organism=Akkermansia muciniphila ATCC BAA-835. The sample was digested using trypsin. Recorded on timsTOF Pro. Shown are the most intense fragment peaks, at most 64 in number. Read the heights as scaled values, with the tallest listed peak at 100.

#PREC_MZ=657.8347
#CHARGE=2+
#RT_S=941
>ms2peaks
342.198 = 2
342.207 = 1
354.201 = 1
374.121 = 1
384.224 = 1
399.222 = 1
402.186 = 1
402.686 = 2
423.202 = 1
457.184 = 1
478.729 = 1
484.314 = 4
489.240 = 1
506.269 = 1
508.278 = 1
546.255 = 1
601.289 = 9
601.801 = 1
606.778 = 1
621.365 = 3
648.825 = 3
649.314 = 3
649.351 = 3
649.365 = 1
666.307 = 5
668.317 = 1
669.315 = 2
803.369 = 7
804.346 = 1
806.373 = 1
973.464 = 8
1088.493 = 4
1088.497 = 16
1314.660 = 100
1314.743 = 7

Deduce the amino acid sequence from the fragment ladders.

Converting the precursor at m/z 657.8347 (2+) to neutral mass gives 1313.655 Da.

Reading the y ions from the C-terminus, with water plus a proton (19.018) as the start:
y? 506.269: +487.251 = an unresolved gap
y? 666.307: +160.038 = C(+57.02)
y? 803.369: +137.062 = H
y? 973.464: +170.095 = possibly A + V, or G + L/I
y? 1088.497: +115.033 = D
Delta mass, final y ion to intact peptide (MH+): 226.17 = possibly L/I + L/I

b ladder, read from the N-terminal end, beginning with a proton (1.007):
b? 342.198: +341.191 = an unresolved gap
b? 399.222: +57.024 = G
b? 649.365: +250.143 = possibly H + L/I

The complement of y 803.369 lies 113.08 from b 399.222: L/I

So far the sequence reads [gap 226.17]DGLHC(+57.02)[gap 487.251], with masses in place of the unread parts. L = Leu or Ile.

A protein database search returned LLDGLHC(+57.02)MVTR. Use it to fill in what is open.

- LL: calculated 226.168, observed 226.17
- MVTR: calculated 487.258, observed 487.251
Whole peptide: calculated 1313.658 Da, measured 1313.655.

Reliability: 99%
Fragment assignments: 342.198 (b3) | 399.222 (b4) | 402.186 (y6²⁺) | 478.729 (y8-NH3²⁺) | 489.240 (y4-NH3) | 506.269 (y4) | 601.289 (y10²⁺) | 621.365 (a6) | 648.825 (precursor-H2O²⁺) | 649.314 (precursor-NH3²⁺) | 649.365 (b6) | 666.307 (y5) | 803.369 (y6) | 973.464 (y8) | 1088.497 (y9) | 1314.660 (precursor)